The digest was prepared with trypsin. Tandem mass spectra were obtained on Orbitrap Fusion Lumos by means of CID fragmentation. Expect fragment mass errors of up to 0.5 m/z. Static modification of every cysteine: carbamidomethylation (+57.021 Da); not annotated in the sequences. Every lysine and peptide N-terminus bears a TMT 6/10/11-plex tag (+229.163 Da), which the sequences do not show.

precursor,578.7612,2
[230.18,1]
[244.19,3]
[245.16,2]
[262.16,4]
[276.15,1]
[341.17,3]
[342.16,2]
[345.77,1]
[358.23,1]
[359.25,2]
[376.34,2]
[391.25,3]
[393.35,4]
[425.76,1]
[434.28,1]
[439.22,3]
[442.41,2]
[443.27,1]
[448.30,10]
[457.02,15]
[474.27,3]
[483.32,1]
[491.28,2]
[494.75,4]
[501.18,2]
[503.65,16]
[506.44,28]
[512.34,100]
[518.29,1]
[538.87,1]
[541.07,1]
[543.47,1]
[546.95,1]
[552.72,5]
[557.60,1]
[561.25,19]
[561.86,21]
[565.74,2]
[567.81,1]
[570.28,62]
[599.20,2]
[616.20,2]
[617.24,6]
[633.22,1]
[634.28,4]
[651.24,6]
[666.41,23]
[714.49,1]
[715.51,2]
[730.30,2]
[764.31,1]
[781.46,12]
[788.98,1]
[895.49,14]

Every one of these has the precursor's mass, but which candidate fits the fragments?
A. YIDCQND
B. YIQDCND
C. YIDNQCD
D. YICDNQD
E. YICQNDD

(D)

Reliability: 0.99
Annotated peaks:
- y2-18, 244.19
- y2, 262.16
- y3, 376.34
- b1, 393.35
- y4-17, 474.27
- y4, 491.28
- b2, 506.44
- y5-17, 634.28
- y5, 651.24
- b3, 666.41
- b4, 781.46
- b5, 895.49